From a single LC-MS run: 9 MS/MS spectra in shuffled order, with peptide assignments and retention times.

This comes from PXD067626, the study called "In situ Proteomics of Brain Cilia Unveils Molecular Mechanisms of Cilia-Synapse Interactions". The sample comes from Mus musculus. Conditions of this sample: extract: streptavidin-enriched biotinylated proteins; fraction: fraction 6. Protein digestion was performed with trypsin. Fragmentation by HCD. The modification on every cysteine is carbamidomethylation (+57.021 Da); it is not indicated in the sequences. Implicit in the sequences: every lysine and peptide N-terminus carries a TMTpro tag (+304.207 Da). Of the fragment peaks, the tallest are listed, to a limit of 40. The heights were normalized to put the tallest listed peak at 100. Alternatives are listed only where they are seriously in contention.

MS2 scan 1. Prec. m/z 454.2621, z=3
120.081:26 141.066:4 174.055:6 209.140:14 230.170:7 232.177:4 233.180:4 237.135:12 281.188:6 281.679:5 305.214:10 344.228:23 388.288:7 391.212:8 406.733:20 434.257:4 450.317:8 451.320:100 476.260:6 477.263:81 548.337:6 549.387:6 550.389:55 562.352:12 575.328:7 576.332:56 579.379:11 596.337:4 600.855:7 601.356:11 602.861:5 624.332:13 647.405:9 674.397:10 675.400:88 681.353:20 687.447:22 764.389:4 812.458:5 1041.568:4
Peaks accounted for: y1+ +K (451.320) | y2+ +Q (579.379) | b2+ +GD (477.263) | b3+ +F (624.332) | b4+ +G (681.353) | y2-NH3+ (562.352) | y2-NH3++ (281.679) | b5-H2O+ (764.389) | a3+ (596.337) | F immonium (120.081) | cleaved tag (305.214)
Matches:
1. GDFGTQK, 98%
Probably mixed in: GDVVHVK [z=3] - y2+ (550.389) | b3+ (576.332) | b4+ (675.400) | y3+ (687.447) | b5+ (812.458)
Retention time: 25.7 min

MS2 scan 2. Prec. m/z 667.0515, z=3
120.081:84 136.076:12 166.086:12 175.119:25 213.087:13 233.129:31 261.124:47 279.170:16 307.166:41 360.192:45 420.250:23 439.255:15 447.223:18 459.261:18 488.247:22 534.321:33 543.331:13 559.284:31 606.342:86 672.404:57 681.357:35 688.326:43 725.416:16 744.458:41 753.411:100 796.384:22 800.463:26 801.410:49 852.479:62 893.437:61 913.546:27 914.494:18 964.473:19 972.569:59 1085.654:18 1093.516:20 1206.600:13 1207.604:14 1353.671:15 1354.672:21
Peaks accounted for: y1+ +R (175.119) | y4+ +SPE (488.247) | y5+ +A (559.284) | y6+ +E (688.326) | y7+ +L (801.410) | y8+ +L (914.494) | b2+ +QT (534.321) | b4+ +PL (744.458) | b6+ +ID (972.569) | b7+ +L (1085.654) | internal PLID (439.255)
Matches:
1. QTPLIDLLLEASPER, 99%
Retention time: 83.4 min

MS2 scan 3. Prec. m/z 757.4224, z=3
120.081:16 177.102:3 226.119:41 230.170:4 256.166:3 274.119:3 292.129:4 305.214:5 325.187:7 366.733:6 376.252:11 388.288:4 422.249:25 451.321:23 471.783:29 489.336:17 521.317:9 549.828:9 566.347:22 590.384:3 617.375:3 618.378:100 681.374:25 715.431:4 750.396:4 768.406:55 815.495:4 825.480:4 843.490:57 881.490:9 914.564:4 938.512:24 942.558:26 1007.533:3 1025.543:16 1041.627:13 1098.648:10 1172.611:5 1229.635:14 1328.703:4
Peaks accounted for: y1+ +K (451.321) | y2+ +D (566.347) | y3+ +D (681.374) | y4+ +S (768.406) | y5+ +L (881.490) | y6+ +G (938.512) | y7+ +S (1025.543) | y8+ +F (1172.611) | y9+ +G (1229.635) | y10+ +V (1328.703) | b1+ +A (376.252) | b2+ +I (489.336) | b3+ +E (618.378) | b4+ +P (715.431) | b5+ +Q (843.490) | b6+ +V (942.558) | b7+ +V (1041.627) | b8+ +G (1098.648) | y4-H2O+ (750.396) | y7-H2O+ (1007.533) | b5-H2O+ (825.480) | a3+ (590.384) | a5+ (815.495) | a6+ (914.564) | internal PQ (226.119) | internal VVG (256.166) | internal GFS-H2O (274.119) | internal GFS (292.129) | internal PQV (325.187) | F immonium (120.081) | cleaved tag (305.214)
Matches:
1. AIEPQVVGFSGLSDDK, 99%
Retention time: 72.0 min

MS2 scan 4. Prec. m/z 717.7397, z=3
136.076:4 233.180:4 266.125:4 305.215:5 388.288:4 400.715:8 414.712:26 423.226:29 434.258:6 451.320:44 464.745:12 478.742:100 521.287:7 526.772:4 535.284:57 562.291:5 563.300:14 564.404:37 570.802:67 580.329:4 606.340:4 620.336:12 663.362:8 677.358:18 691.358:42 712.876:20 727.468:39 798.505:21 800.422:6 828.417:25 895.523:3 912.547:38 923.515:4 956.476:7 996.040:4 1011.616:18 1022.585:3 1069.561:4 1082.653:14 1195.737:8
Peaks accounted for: y1+ +K (451.320) | y2+ +L (564.404) | y3+ +Y (727.468) | y4+ +A (798.505) | y5+ +N (912.547) | y6+ +V (1011.616) | y7+ +A (1082.653) | y8+ +L (1195.737) | b1+ +E (434.258) | b2+ +E (563.300) | b3+ +Q (691.358) | b4+ +H (828.417) | b4++ (414.712) | b5+ +Q (956.476) | b5++ (478.742) | b6+ +L (1069.561) | b6++ (535.284) | b7++ +A (570.802) | b8++ +V (620.336) | b9++ +N (677.358) | b10++ +A (712.876) | y5-NH3+ (895.523) | b6-NH3++ (526.772) | b7-NH3++ (562.291) | a3+ (663.362) | a4+ (800.422) | internal QH (266.125) | Y immonium (136.076) | cleaved tag (305.215)
Matches:
1. EEQHQLAVNAYLK, 99%
Retention time: 52.6 min

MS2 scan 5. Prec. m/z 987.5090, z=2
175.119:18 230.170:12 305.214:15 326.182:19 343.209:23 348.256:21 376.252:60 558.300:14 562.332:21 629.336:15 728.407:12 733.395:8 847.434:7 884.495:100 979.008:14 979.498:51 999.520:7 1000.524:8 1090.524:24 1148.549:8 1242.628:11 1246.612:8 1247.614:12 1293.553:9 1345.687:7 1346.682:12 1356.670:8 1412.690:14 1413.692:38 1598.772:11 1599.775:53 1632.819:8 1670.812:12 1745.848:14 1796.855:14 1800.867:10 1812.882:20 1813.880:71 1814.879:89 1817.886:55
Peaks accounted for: y1+ +R (175.119) | y3+ +PA (343.209) | y5+ +SQ (558.300) | y6+ +A (629.336) | y7+ +V (728.407) | y9+ +GV (884.495) | y10+ +D (999.520) | y14+ (1412.690) | y15+ +W (1598.772) | b1+ +A (376.252) | b2+ +W (562.332) | b4+ +GN (733.395) | b5+ +N (847.434) | b7+ +QD (1090.524) | b9+ +GV (1246.612) | b10+ +V (1345.687) | y3-NH3+ (326.182) | a1+ (348.256) | cleaved tag (305.214) | y10+ iso1 (1000.524) | b9+ iso1 (1247.614) | b10+ iso1 (1346.682)
Matches:
1. AWGNNQDGVVASQPAR, 99%
Retention time: 31.9 min

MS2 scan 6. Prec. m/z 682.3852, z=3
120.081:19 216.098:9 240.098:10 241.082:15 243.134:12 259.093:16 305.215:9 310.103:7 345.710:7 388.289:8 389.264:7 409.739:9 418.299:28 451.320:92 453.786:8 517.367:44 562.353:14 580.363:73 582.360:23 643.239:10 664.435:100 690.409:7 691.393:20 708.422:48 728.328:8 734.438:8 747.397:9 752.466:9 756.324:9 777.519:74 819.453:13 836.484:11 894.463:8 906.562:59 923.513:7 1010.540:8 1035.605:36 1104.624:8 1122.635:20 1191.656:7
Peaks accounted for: y1+ +K (451.320) | y2+ +E (580.363) | y3+ +Q (708.422) | y4+ +Q (836.484) | y5+ +S (923.513) | y6+ +S (1010.540) | b1+ +I (418.299) | b2+ +V (517.367) | b3+ +F (664.435) | b4+ +L (777.519) | b5+ +E (906.562) | b6+ +E (1035.605) | b7+ +S (1122.635) | y2-H2O+ (562.353) | y3-H2O+ (690.409) | y3-NH3+ (691.393) | y3-H2O++ (345.710) | y4-NH3+ (819.453) | y4-H2O++ (409.739) | b7-H2O+ (1104.624) | b8-H2O+ (1191.656) | internal SQ (216.098) | internal EE-H2O (241.082) | internal LE (243.134) | internal EE (259.093) | F immonium (120.081) | cleaved tag (305.215)
Matches:
1. IVFLEESSQQEK, 99%
Retention time: 70.2 min

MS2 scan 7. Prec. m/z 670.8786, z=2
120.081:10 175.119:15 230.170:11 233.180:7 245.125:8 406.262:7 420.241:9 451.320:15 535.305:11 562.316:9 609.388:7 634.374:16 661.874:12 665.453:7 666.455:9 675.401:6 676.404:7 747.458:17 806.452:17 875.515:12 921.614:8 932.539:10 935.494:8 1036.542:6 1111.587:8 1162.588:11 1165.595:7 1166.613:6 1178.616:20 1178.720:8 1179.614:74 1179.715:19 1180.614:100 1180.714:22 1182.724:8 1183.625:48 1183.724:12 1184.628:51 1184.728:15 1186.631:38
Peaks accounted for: y1+ +R (175.119) | y7+ (806.452) | y8+ +E (935.494) | b1+ +T (406.262) | b2+ +E (535.305) | b3+ +V (634.374) | b4+ +L (747.458) | b5+ +Q (875.515) | b6+ +G (932.539) | y2-NH3+ (245.125) | precursor-H2O++ (661.874) | F immonium (120.081)
Matches:
1. TEVLQGFSR, 99%
Retention time: 45.5 min

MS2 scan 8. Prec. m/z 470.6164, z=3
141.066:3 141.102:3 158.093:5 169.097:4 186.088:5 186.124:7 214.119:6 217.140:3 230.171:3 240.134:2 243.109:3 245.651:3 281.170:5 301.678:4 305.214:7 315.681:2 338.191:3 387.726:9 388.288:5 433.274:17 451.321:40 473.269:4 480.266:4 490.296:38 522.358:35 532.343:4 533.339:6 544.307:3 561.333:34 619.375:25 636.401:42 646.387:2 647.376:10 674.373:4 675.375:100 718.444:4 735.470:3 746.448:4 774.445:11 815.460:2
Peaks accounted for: y1+ +K (451.321) | y2+ +A (522.358) | y3+ +N (636.401) | y4+ +V (735.470) | b1+ +Q (433.274) | b2+ +G (490.296) | b3+ +A (561.333) | b4+ +N (675.375) | b5+ +V (774.445) | y3-NH3+ (619.375) | y4-NH3+ (718.444) | b2-NH3+ (473.269) | b3-NH3+ (544.307) | a3+ (533.339) | a5+ (746.448) | internal AN-CO (158.093) | internal AN (186.088) | internal NV-CO (186.124) | internal NV (214.119) | internal GAN (243.109) | cleaved tag (305.214)
Matches:
1. QGANVNAK, 99%
Retention time: 16.4 min

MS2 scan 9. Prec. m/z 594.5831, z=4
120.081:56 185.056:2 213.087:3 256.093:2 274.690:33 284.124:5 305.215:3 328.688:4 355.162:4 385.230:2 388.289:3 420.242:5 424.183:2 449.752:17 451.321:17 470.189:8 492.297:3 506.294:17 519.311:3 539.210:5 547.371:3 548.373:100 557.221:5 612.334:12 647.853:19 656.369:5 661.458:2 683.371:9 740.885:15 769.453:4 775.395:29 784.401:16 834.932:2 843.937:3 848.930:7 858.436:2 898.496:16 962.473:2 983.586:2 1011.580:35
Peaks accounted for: y1+ +K (451.321) | y2+ +P (548.373) | y2++ (274.690) | y3+ +I (661.458) | b1+ +D (420.242) | b2+ +V (519.311) | b3+ +H (656.369) | b3++ (328.688) | b4+ +L (769.453) | b4++ (385.230) | b5+ +E (898.496) | b5++ (449.752) | b6+ +I (1011.580) | b6++ (506.294) | b8++ +PD (612.334) | b9++ +A (647.853) | b10++ +A (683.371) | b11++ +D (740.885) | b12++ +S (784.401) | b12-H2O++ (775.395) | b13-H2O++ (848.930) | a6+ (983.586) | internal PD (213.087) | internal PDA (284.124) | internal PDAA (355.162) | internal PDAAD (470.189) | internal PDAADS (557.221) | F immonium (120.081) | cleaved tag (305.215)
Matches:
1. DVHLEIPDAADSFIPK, 99%
Retention time: 75.9 min